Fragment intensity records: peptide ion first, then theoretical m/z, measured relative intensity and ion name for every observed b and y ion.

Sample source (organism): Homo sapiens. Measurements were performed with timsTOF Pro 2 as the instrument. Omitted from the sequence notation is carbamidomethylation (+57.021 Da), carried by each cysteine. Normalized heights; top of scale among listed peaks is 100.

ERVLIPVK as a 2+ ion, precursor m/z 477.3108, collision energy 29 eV
(343.234 29) y3
(385.219 19) b3
(498.303 30) b4
(569.402 12) y5
(611.388 100) b5
(708.440 14) b6
(807.509 26) b7

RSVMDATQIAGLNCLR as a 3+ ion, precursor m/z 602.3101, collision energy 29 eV
(330.660 100) b6^2
(343.209 25) b3
(474.249 37) b4
(501.755 58) b9^2
(589.276 63) b5
(660.313 13) b6
(675.361 35) y5
(732.382 68) y6
(803.419 66) y7
(889.420 100) b8
(916.503 65) y8

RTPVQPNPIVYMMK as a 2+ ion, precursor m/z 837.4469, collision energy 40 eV
(278.153 58) y2
(409.194 75) y3
(454.277 94) b4
(572.257 70) y4
(582.336 46) b5
(671.326 73) y5
(793.432 100) b7
(1003.568 33) b9
(1092.558 49) y9
(1102.637 67) b10
(1265.700 58) b11
(1396.741 76) b12
(1517.786 46) y13
(1527.781 18) b13

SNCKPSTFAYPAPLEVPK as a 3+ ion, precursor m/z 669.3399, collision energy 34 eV
(244.166 34) y2
(341.710 100) y6^2
(343.234 83) y3
(362.113 17) b3
(388.174 48) b7^2
(425.755 51) y8^2
(472.277 74) y4
(490.208 37) b4
(585.361 55) y5
(587.261 12) b5
(682.413 90) y6
(753.451 48) y7
(775.340 12) b7
(850.503 79) y8
(993.446 48) b9
(1324.599 24) b12

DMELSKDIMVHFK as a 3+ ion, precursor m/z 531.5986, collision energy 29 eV
(376.117 79) b3
(431.240 48) y3
(509.281 33) y8^2
(530.309 52) y4
(609.339 16) y10^2
(661.349 14) y5
(673.860 100) y11^2
(889.460 12) y7

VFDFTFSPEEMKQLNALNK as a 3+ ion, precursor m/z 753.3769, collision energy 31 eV
(247.144 30) b2
(362.171 84) b3
(374.240 49) y3
(509.239 9) b4
(530.303 72) y9^2
(594.824 26) y10^2
(610.287 42) b5
(672.404 44) y6
(707.872 30) y12^2
(751.388 40) y13^2
(757.356 50) b6
(800.462 8) y7
(824.922 32) y14^2
(875.446 83) y15^2
(928.557 11) y8
(942.945 47) b16^2
(948.980 30) y16^2
(1006.493 100) y17^2
(1059.598 35) y9
(1080.027 26) y18^2
(1188.641 9) y10
(1317.683 38) y11
(1414.736 33) y12
(1501.768 33) y13

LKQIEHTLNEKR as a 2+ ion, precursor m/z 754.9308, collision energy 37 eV
(370.245 76) b3
(546.299 49) y4
(659.383 13) y5
(749.430 100) b6
(760.431 51) y6
(897.490 60) y7
(1026.533 28) y8
(1206.648 14) b10
(1267.675 13) y10
(1334.743 31) b11

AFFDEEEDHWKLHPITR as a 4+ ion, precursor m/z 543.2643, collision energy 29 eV
(486.303 100) y4
(525.814 40) y8^2
(594.343 83) y9^2
(623.362 51) y5
(716.378 27) y11^2
(736.446 23) y6
(864.541 29) y7
(902.934 47) y14^2

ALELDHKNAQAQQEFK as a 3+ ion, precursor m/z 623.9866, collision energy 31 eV
(294.181 13) y2
(314.171 12) b3
(423.224 12) y3
(461.243 29) b8^2
(551.282 29) y4
(596.309 58) y10^2
(664.839 100) y11^2
(679.341 26) y5
(722.352 82) y12^2
(750.378 61) y6
(778.894 12) y13^2
(843.416 34) y14^2
(878.437 12) y7
(992.516 13) b9
(1063.517 27) y9
(1120.575 44) b10